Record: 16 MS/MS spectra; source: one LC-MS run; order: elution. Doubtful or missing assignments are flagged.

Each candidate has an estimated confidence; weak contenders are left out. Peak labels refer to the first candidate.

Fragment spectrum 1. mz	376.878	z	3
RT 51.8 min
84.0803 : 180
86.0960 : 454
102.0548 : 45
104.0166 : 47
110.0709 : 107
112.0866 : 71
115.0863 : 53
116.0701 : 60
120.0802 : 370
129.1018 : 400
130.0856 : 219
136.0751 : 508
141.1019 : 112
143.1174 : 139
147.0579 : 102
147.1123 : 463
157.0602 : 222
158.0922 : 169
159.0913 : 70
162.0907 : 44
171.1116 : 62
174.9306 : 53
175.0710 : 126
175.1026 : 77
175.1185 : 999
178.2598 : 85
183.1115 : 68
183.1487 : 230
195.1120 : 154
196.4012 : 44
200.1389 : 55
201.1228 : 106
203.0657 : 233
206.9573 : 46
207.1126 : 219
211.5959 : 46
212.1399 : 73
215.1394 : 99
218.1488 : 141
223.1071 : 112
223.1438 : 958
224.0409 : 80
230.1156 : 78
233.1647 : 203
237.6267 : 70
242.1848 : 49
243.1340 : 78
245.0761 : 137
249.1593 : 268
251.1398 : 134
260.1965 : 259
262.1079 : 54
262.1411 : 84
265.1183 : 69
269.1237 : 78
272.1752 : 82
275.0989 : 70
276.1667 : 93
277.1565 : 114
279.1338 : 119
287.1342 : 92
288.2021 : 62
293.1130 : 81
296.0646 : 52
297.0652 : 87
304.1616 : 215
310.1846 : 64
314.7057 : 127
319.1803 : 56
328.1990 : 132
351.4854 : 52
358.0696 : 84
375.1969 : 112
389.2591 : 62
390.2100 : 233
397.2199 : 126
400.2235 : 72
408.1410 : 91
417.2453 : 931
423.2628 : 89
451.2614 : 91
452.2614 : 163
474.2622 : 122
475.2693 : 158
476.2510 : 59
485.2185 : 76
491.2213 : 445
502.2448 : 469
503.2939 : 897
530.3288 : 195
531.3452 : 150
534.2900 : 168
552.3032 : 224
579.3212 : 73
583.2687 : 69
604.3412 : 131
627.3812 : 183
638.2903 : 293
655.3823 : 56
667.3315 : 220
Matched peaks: 175.1185 (y1), 304.1616 (y2), 417.2453 (y3), 530.3288 (y4), 627.3812 (y5), 200.1389 (b2), 328.1990 (b3), 502.2448 (b4), 158.0922 (y1-NH3), 287.1342 (y2-NH3), 183.1115 (b2-NH3), 310.1846 (b3-H2O), 485.2185 (b4-NH3), 84.0803 (K-NH3 immonium), 86.0960 (L/I immonium), 102.0548 (E immonium), 112.0866 (R-NH3 immonium)
Ranking:
  KAQC[+71.0371]PIIER [90%]
Precursor neutral mass: 1127.612 Da

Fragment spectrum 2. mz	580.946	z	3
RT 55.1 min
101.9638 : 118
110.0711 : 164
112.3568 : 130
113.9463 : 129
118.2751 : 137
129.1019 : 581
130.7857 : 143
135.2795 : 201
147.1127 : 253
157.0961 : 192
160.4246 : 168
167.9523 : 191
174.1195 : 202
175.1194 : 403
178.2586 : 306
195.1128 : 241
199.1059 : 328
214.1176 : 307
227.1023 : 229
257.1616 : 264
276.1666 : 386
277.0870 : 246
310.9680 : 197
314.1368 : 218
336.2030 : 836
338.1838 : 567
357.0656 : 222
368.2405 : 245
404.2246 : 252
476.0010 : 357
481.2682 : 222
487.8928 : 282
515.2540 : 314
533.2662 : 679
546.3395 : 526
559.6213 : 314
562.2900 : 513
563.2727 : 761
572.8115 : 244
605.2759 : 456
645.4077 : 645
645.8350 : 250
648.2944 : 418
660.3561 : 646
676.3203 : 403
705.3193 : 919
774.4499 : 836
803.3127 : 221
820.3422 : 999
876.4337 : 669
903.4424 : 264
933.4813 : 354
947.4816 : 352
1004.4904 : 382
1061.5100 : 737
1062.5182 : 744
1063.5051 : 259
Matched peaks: 175.1194 (y1), 276.1666 (y2), 404.2246 (y3), 533.2662 (y4), 648.2944 (y5), 705.3193 (y6), 820.3422 (y7), 336.2030 (b3), 546.3395 (b5), 645.4077 (b6), 774.4499 (b7), 515.2540 (y4-H2O), 803.3127 (y7-NH3), 110.0711 (H immonium)
Ranking:
  VVHPIVEM(+15.99)DGDEQTR [99%]
Mods: oxidation on M8
Calculated monoisotopic mass: 1739.8148 Da
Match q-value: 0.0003
Precursor neutral mass: 1739.816 Da
Residues the ladder does not order: V1-H3, P4-I5

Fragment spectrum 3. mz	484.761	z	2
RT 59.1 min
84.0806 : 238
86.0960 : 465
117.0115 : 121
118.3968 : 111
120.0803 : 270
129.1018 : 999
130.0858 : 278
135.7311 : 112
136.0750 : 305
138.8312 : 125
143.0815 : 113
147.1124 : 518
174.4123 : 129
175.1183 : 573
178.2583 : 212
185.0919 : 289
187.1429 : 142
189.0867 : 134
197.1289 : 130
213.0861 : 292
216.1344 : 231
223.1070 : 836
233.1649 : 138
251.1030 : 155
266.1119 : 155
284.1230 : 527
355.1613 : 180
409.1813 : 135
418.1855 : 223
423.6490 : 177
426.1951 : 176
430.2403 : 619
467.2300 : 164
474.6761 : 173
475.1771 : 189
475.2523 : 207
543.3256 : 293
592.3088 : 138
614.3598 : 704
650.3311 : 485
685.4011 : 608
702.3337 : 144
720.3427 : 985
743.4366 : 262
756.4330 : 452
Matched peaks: 175.1183 (y1), 430.2403 (y4), 543.3256 (y5), 614.3598 (y6), 685.4011 (y7), 756.4330 (y8), 213.0861 (b2), 284.1230 (b3), 355.1613 (b4), 426.1951 (b5), 266.1119 (b3-H2O), 185.0919 (a2), 86.0960 (L/I immonium)
Ranking:
  DPAAAIPSAR [99%]
Mods: none
Calculated monoisotopic mass: 967.5087 Da
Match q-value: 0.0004
Precursor neutral mass: 967.507 Da
Residues the ladder does not order: D1-P2, P7-A9

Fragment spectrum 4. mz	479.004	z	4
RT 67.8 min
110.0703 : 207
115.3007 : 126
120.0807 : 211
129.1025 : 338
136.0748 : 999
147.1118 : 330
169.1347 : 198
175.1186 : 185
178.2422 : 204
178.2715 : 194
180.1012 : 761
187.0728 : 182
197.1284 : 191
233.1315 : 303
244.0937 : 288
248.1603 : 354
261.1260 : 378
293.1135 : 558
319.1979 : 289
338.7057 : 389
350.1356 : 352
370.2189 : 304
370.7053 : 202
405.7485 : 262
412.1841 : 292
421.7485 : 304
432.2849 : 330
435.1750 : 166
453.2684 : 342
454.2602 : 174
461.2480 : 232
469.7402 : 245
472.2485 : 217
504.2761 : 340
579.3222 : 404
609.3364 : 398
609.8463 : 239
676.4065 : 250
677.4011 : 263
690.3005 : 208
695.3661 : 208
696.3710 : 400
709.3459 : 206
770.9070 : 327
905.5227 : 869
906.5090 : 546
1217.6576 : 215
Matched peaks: 147.1118 (y1), 248.1603 (y2), 319.1979 (y3), 432.2849 (y4), 676.4065 (y6), 338.7057 (y6++), 1217.6576 (y12), 609.3364 (y12++), 261.1260 (b2), 129.1025 (y1-H2O), 197.1284 (b2-CH4SO), 233.1315 (a2), 110.0703 (H immonium), 120.0807 (F immonium)
Ranking:
  IM(+15.99)LANHPDKGGSPFLATK [90%]
Mods: oxidation on M2
Calculated monoisotopic mass: 1911.9877 Da
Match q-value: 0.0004
Precursor neutral mass: 1911.987 Da
Residues the ladder does not order: I1-M2, L3-H6, P7-S12, P13-F14

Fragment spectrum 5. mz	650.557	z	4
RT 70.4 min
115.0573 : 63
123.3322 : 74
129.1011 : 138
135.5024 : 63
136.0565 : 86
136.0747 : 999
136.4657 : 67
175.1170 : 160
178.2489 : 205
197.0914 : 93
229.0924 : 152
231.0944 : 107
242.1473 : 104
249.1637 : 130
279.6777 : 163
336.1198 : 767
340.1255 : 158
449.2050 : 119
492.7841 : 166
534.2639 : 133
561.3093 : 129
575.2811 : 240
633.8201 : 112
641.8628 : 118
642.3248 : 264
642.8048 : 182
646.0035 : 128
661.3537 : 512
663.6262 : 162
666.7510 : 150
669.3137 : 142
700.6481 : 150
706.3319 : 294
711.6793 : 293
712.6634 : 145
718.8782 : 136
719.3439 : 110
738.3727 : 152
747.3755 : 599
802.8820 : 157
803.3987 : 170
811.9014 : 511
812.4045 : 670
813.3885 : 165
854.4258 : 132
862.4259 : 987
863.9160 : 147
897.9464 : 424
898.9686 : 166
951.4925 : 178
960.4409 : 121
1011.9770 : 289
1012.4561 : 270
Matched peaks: 175.1170 (y1), 279.6777 (y4++), 492.7841 (y8++), 561.3093 (y9++), 661.3537 (y11++), 718.8782 (y12++), 747.3755 (y13++), 811.9014 (y14++), 862.4259 (y15++), 575.2811 (y15+++), 897.9464 (y16++), 1011.9770 (y18++), 336.1198 (b3), 449.2050 (b4), 738.3727 (y13-H2O++), 802.8820 (y14-H2O++), 803.3987 (y14-NH3++), 229.0924 (internal NN), 136.0747 (Y immonium), 812.4045 (y14++ isotope)
Ranking:
  DGYLQNNATEGDAEHITPDNLRR [99%]
Mods: none
Calculated monoisotopic mass: 2598.2059 Da
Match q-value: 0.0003
Precursor neutral mass: 2598.199 Da
Residues the ladder does not order: D1-Y3, A13-E14, I16-D19, N20-R22

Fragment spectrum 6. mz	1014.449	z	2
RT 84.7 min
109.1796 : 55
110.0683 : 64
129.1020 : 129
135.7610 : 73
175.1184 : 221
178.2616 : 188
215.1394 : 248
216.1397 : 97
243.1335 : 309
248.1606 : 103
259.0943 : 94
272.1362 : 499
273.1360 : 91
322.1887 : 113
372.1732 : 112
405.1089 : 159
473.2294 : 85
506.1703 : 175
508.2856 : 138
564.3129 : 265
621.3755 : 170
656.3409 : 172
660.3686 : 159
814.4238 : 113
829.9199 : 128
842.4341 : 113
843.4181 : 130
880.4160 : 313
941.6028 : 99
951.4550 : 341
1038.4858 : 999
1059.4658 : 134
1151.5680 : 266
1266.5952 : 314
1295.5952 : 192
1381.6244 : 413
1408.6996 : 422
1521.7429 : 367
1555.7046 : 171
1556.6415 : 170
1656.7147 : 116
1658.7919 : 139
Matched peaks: 175.1184 (y1), 322.1887 (y2), 564.3129 (y4), 880.4160 (y7), 951.4550 (y8), 1038.4858 (y9), 1151.5680 (y10), 1266.5952 (y11), 1381.6244 (y12), 1656.7147 (y14), 243.1335 (b2), 372.1732 (b3), 215.1394 (a2), 259.0943 (internal EE), 405.1089 (internal C[+71.0371]DD)
Ranking:
  LEETC[+71.0371]DDISASNDELFR [90%]
Precursor neutral mass: 2026.883 Da

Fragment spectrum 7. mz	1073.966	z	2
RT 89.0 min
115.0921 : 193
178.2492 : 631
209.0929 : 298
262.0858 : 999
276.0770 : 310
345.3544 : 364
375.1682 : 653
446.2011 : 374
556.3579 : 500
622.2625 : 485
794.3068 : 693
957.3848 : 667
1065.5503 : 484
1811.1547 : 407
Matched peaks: 622.2625 (y6), 794.3068 (y8), 957.3848 (y9), 262.0858 (b2), 375.1682 (b3), 446.2011 (b4)
Ranking:
  NM(+15.99)LATTENWLYGDGDDSTK [90%]
Mods: oxidation on M2
Calculated monoisotopic mass: 2145.9161 Da
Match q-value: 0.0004
Precursor neutral mass: 2145.917 Da
Residues the ladder does not order: N1-M2, T5-L10, G12-D13, G14-K19

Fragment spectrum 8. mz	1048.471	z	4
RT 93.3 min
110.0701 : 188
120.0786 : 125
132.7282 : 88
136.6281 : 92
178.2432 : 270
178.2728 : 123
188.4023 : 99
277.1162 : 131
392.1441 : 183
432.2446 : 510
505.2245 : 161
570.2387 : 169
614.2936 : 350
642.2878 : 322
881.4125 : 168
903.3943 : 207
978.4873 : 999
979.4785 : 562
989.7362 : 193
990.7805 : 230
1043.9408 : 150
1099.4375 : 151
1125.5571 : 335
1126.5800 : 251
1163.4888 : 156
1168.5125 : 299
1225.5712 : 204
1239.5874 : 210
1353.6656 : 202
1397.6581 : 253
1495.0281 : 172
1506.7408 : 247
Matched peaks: 432.2446 (y4), 978.4873 (y10), 1125.5571 (y11), 1353.6656 (y13), 277.1162 (b2), 392.1441 (b3), 505.2245 (b4), 642.2878 (b5), 614.2936 (a5), 110.0701 (H immonium), 120.0786 (F immonium)
Ranking:
  FEDIHPYSVSYSWDKQVEDEDHMEVFPAGSSFPSTK [90%]
Mods: none
Calculated monoisotopic mass: 4189.8528 Da
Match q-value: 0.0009
Precursor neutral mass: 4189.855 Da
Residues the ladder does not order: F1-E2, P6-M23, E24-V25, P27-F32, P33-K36

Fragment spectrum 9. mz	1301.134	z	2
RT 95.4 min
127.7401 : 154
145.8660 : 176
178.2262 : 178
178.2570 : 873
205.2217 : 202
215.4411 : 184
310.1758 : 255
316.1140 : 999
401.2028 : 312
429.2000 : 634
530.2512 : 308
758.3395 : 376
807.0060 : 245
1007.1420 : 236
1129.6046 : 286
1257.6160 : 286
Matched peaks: 310.1758 (y2), 1129.6046 (y9), 316.1140 (b3), 429.2000 (b4), 530.2512 (b5), 401.2028 (a4)
Ranking:
  (+42.01)-SEGITDIEESQIQTNYDKVVYK [60%]
  another sequence or form [40%]
Precursor neutral mass: 2600.253 Da

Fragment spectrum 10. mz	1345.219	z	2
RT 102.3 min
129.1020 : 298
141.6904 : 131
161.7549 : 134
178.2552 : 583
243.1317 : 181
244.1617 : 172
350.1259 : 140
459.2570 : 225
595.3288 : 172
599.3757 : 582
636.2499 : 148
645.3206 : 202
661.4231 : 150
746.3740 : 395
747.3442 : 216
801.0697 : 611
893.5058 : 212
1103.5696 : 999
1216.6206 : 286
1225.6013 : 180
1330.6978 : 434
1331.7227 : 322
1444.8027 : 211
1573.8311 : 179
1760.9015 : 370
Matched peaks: 244.1617 (y2), 459.2570 (y5), 645.3206 (y7), 746.3740 (y8), 1103.5696 (y11), 1330.6978 (y13), 1760.9015 (y17), 129.1020 (y1-H2O)
Ranking:
  AKIELSSTVSTEINLPFITADASGPK [90%]
Mods: none
Calculated monoisotopic mass: 2688.4222 Da
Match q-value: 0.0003
Precursor neutral mass: 2688.423 Da
Residues the ladder does not order: A1-V9, S10-I13, N14-L15, P16-I18, A20-D21, A22-G24, P25-K26

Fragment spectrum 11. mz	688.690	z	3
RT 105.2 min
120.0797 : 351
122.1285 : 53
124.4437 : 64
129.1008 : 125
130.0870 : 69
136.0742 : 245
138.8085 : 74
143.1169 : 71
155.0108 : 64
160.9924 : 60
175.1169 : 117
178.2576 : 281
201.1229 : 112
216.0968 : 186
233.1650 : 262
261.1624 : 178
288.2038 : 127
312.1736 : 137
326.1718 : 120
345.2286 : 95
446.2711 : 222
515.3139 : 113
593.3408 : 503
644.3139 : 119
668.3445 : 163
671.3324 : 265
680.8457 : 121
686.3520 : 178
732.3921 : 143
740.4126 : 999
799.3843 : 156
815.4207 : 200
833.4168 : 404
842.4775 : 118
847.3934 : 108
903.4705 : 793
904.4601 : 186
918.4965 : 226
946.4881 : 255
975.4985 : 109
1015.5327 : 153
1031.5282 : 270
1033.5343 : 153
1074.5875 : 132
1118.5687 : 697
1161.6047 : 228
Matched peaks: 175.1169 (y1), 288.2038 (y2), 345.2286 (y3), 446.2711 (y4), 593.3408 (y5), 740.4126 (y6), 903.4705 (y7), 1031.5282 (y8), 1118.5687 (y9), 686.3520 (b6), 833.4168 (b7), 946.4881 (b8), 1033.5343 (b9), 1161.6047 (b10), 680.8457 (y11-H2O++), 668.3445 (b6-H2O), 815.4207 (b7-H2O), 1015.5327 (b9-H2O), 201.1229 (a2), 216.0968 (internal SQ), 233.1650 (internal FL-CO), 261.1624 (internal FL), 120.0797 (F immonium), 136.0742 (Y immonium)
Ranking:
  EVSRDVFLSQYFFTGLR [99%]
Mods: none
Calculated monoisotopic mass: 2063.0476 Da
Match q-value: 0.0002
Precursor neutral mass: 2063.048 Da
Residues the ladder does not order: E1-V6

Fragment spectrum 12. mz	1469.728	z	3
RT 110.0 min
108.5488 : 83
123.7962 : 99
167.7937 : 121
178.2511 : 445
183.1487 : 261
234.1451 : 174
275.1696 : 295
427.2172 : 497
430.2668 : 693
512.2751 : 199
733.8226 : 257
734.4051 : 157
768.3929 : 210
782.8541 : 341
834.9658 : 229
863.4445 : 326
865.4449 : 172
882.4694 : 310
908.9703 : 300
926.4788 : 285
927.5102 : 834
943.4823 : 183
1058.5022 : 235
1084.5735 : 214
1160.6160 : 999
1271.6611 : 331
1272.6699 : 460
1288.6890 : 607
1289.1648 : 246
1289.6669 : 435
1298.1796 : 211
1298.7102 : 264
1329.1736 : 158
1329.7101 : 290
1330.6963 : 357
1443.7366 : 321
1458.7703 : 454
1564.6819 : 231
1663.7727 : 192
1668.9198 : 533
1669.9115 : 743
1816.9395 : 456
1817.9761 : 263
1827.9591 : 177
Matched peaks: 234.1451 (y2), 430.2668 (y4), 927.5102 (y9), 1272.6699 (y12), 1329.7101 (y13), 1443.7366 (y14), 1816.9395 (y17), 908.9703 (y17++), 1058.5022 (b10), 1564.6819 (b14), 782.8541 (b14++), 1663.7727 (b15), 427.2172 (internal TPDL)
Ranking:
  DLLSADKDAEYDEVVEIDLNTLEPYINGPFTPDLATPVSK [90%]
Mods: none
Calculated monoisotopic mass: 4406.1581 Da
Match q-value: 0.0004
Precursor neutral mass: 4406.162 Da
Residues the ladder does not order: D1-E10, Y11-V14, E16-E23, P24-I26, P29-T31, P32-T36, P37-V38, S39-K40

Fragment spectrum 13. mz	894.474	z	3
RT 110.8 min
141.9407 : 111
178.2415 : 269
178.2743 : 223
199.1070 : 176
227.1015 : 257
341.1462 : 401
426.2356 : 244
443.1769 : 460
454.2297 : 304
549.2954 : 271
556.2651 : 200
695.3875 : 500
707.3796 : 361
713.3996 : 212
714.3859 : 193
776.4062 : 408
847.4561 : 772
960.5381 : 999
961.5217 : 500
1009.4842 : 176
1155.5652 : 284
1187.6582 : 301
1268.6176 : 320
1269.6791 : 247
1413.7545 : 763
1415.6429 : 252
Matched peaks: 549.2954 (y5), 776.4062 (y7), 847.4561 (y8), 960.5381 (y9), 1187.6582 (y11), 1413.7545 (y13), 707.3796 (y13++), 713.3996 (b7), 1155.5652 (b11), 695.3875 (b7-H2O), 199.1070 (internal PT), 227.1015 (internal PE), 341.1462 (internal PEN), 443.1769 (internal PTDE), 454.2297 (internal IPEN)
Ranking:
  WVGTVGIPTDEIPENILANISDSLK [90%]
Mods: none
Calculated monoisotopic mass: 2680.3960 Da
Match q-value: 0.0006
Precursor neutral mass: 2680.400 Da
Residues the ladder does not order: W1-I7, P8-E11, P13-E14, N15-I16, N19-I20, S21-K25

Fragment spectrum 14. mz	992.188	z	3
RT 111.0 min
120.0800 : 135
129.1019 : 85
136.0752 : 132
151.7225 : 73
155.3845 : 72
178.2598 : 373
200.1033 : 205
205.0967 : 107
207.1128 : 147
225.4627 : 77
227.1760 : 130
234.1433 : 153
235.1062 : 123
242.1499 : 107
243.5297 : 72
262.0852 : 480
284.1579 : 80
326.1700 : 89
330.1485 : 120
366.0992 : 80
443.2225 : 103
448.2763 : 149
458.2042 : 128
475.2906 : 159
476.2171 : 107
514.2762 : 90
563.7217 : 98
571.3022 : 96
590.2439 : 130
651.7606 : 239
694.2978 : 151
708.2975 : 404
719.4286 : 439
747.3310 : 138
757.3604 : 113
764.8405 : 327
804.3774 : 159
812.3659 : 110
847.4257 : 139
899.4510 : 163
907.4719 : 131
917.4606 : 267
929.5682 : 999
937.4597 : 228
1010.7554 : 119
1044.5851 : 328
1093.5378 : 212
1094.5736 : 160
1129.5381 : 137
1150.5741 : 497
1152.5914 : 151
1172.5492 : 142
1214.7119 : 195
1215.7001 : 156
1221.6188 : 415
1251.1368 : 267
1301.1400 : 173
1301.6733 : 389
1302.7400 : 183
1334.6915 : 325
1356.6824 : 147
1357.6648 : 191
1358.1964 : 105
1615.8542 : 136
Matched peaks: 448.2763 (y4), 719.4286 (y7), 929.5682 (y9), 1044.5851 (y10), 1214.7119 (y12), 1615.8542 (y16), 205.0967 (b2), 804.3774 (b8), 917.4606 (b9), 129.1019 (y1-H2O), 458.2042 (b5-NH3), 899.4510 (b9-H2O), 326.1700 (internal LDP), 330.1485 (internal PMT), 120.0800 (F immonium)
Ranking:
  GFAQALDTIPMTLAENSGLDPIGTLSTLK [90%]
Mods: none
Calculated monoisotopic mass: 2973.5369 Da
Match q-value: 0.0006
Precursor neutral mass: 2973.542 Da
Residues the ladder does not order: G1-F2, A3-T8, P10-L13, A14-S17, G18-L19, P21-I22, G23-L25, S26-K29

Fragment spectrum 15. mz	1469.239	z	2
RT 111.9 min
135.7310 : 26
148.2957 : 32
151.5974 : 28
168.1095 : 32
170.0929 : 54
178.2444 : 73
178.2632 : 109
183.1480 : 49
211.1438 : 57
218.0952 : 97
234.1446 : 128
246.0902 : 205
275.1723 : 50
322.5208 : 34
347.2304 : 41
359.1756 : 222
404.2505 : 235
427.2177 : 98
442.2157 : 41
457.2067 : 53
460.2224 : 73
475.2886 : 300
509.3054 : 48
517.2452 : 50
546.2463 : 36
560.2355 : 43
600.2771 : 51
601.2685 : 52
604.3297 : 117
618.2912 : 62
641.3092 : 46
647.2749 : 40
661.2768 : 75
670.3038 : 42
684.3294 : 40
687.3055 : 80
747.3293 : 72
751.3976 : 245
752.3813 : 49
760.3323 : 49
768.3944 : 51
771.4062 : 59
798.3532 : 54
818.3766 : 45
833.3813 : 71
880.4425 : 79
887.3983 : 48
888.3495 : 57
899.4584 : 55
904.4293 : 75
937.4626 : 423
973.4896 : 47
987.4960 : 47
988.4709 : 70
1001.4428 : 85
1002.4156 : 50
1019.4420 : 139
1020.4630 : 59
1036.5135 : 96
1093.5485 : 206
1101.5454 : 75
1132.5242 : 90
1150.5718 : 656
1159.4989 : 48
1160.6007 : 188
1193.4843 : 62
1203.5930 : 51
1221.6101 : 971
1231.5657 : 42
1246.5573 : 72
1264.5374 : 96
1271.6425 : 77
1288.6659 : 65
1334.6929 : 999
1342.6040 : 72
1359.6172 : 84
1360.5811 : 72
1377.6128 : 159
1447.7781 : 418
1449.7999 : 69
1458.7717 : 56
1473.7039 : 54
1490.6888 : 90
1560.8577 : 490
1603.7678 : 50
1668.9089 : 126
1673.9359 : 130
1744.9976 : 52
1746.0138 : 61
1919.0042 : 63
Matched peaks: 234.1446 (y2), 347.2304 (y3), 404.2505 (y4), 475.2886 (y5), 604.3297 (y6), 751.3976 (y7), 880.4425 (y8), 937.4626 (y9), 1036.5135 (y10), 1093.5485 (y11), 1150.5718 (y12), 1221.6101 (y13), 1334.6929 (y14), 1447.7781 (y15), 1560.8577 (y16), 1673.9359 (y17), 1744.9976 (y18), 1919.0042 (y19), 1160.6007 (y23++), 246.0902 (b2), 359.1756 (b3), 460.2224 (b4), 517.2452 (b5), 618.2912 (b6), 833.3813 (b8), 904.4293 (b9), 1019.4420 (b10), 1193.4843 (b11), 1264.5374 (b12), 1377.6128 (b13), 1490.6888 (b14), 1603.7678 (b15), 1203.5930 (y13-H2O), 442.2157 (b4-H2O), 600.2771 (b6-H2O), 601.2685 (b6-NH3), 687.3055 (b7-H2O), 887.3983 (b9-NH3), 1001.4428 (b10-H2O), 1002.4156 (b10-NH3), 1359.6172 (b13-H2O), 1360.5811 (b13-NH3), 218.0952 (a2), 1746.0138 (y18 isotope)
Ranking:
  NMITGTSQADC[+71.0371]AILIIAGGVGEFEAGISK [90%]
Precursor neutral mass: 2936.463 Da

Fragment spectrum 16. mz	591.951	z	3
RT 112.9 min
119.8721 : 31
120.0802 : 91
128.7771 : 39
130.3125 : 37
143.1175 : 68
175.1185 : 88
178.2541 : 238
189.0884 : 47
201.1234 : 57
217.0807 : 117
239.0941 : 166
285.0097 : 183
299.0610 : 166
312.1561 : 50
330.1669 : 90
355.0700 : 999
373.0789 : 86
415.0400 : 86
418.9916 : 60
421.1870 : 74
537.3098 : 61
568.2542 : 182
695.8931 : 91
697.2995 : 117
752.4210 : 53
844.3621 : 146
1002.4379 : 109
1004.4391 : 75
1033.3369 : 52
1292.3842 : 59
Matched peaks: 175.1185 (y1), 421.1870 (y3), 568.2542 (y4), 697.2995 (y5), 844.3621 (y6), 1002.4379 (y8), 217.0807 (b2), 330.1669 (b3), 312.1561 (b3-H2O), 189.0884 (a2), 120.0802 (F immonium)
Ranking:
  SELSEILSAFEFMDR [99%]
Mods: none
Calculated monoisotopic mass: 1772.8291 Da
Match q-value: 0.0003
Precursor neutral mass: 1772.831 Da
Residues the ladder does not order: S1-E2, S4-L7, S8-A9, M13-D14

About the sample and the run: Conditions of this sample: organism: Saccharomyces cerevisiae. The protease used was trypsin. Fragmentation: HCD.